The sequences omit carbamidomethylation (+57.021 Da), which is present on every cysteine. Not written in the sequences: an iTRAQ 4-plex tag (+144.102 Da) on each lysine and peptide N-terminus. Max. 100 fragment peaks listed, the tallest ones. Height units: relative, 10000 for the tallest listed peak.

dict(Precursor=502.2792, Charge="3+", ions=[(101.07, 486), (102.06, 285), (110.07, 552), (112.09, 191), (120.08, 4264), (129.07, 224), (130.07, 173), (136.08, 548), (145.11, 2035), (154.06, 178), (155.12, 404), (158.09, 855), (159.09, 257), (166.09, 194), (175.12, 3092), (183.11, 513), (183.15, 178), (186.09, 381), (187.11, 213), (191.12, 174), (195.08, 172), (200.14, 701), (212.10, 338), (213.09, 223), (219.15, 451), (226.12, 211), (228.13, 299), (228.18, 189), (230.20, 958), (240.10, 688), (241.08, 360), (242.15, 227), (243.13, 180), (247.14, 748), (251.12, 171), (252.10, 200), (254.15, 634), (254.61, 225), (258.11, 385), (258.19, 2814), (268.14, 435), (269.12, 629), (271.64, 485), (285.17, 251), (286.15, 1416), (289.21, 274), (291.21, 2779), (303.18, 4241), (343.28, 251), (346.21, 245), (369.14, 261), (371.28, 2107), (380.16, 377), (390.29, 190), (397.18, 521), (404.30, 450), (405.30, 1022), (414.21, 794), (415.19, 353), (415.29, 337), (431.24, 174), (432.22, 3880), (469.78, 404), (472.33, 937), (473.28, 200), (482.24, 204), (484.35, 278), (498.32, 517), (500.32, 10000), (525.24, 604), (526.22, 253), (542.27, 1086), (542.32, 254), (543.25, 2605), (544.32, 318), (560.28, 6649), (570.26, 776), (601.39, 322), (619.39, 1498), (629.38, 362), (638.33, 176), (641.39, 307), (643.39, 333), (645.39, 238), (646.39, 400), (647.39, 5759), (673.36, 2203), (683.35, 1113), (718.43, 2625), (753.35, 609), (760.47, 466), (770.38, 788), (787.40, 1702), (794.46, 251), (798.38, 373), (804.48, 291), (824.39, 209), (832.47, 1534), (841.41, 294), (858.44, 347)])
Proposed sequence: IIEFANIQEQR, confident, 99%
PTMs: only the fixed ones
Molecular formula: C64[13C]3H109N18[15N]O20
Calculated mass: 1503.8167 Da
Share of listed intensity explained: 75%
Bond coverage: 10 of 10
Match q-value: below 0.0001
Species: Mus musculus
Measured neutral mass: 1503.816 Da
Order not fixed by the main ion series: none
Peak annotations:
101.07: immonium Q
102.06: immonium E
112.09: immonium R-NH3
120.08: immonium F
145.11: tag ion
158.09: y1-NH3
175.12: y1
186.09: int AN
200.14: int NI-CO
228.13: int NI
230.20: a1
240.10: int QE-H2O
242.15: int IQ
243.13: int IE
258.11: int QE
258.19: b1
271.64: y4-H2O++
285.17: y2-H2O
286.15: y2-NH3
303.18: y2
343.28: a2
371.28: b2
414.21: y3-H2O
415.19: y3-NH3
432.22: y3
472.33: a3
500.32: b3
542.27: y4-H2O
543.25: y4-NH3
560.28: y4
619.39: a4
629.38: b4-H2O
647.39: b4
673.36: y5
718.43: b5
770.38: y6-NH3
787.40: y6
804.48: a6
832.47: b6
841.41: y7-NH3
858.44: y7

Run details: The sample was prepared from Mus musculus. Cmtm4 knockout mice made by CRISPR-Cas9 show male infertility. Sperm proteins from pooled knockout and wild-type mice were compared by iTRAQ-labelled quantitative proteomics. Sample conditions: material: sperm; itraq mix: Cmtm4 knockout and wild type. Cleavage enzyme: trypsin. The peptides were measured on Q Exactive.